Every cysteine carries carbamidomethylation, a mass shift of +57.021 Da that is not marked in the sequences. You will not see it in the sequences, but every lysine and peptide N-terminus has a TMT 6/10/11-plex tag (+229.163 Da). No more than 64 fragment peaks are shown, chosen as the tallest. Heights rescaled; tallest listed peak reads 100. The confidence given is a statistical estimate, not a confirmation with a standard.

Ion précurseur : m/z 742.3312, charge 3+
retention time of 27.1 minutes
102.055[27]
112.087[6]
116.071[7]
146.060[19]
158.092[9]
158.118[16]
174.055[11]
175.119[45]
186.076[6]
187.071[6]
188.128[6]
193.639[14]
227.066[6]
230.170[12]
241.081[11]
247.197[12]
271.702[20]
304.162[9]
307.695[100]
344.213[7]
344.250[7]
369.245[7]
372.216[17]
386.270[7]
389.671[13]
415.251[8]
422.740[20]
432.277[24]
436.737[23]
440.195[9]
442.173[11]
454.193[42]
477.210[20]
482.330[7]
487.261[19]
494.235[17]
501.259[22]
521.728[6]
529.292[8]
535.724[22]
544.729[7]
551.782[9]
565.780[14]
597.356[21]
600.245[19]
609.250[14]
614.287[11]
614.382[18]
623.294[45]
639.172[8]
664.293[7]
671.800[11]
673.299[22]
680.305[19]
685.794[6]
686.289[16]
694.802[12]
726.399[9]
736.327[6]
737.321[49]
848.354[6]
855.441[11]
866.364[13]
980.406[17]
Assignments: 175.12 -> y(1) +R; 304.16 -> y(2) +E; 494.24 -> y(3) +W(kyn); 680.31 -> y(5) +GE; 737.32 -> y(6) +G; 866.36 -> y(7) +E; 980.41 -> y(8) +N; 386.27 -> b(1) +R; 193.64 -> b(1)^2+; 614.38 -> b(3) +LD; 307.70 -> b(3)^2+; 372.22 -> b(4)^2+ +E; 436.74 -> b(5)^2+ +E; 501.26 -> b(6)^2+ +E; 565.78 -> b(7)^2+ +E; 623.29 -> b(8)^2+ +D; 158.09 -> y(1)-NH3; 477.21 -> y(3)-NH3; 848.35 -> y(7)-H2O; 482.33 -> b(2)-NH3; 597.36 -> b(3)-NH3; 726.40 -> b(4)-NH3; 855.44 -> b(5)-NH3; 614.29 -> b(8)-H2O^2+; 671.80 -> b(9)-NH3^2+; 736.33 -> prec-H2O^3+; 187.07 -> int(EG); 102.06 -> immonium E; 112.09 -> immonium R-NH3; 230.17 -> whole tag
Peptide call: RLDEEEEDNEGGEW(kyn)ER (highly likely, 90%)
Modifications: oxidation to kynurenine on W14
Theoretical neutral mass: 2223.9719 Da
Mass error: -0.1 ppm
Share of listed intensity explained: 58%
Cleavages seen: 13 of 15
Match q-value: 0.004
Protein match: Eukaryotic translation initiation factor 3 subunit C (Eif3c, Q8R1B4)
Location: 286-301
Organism: Mus musculus

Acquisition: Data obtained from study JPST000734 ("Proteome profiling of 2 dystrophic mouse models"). Derived from Mus musculus. Sample conditions: strain: C57BL/6 background; material: tibialis anterior muscle; health: mixed: healthy and Duchenne muscular dystrophy models; multiplexed genotypes: wild type, mdx, mdx52 (3 mice each); fraction: IEF fraction 11. The peptides come from proteins digested with trypsin. Tandem mass spectra were obtained on Q Exactive by means of HCD fragmentation.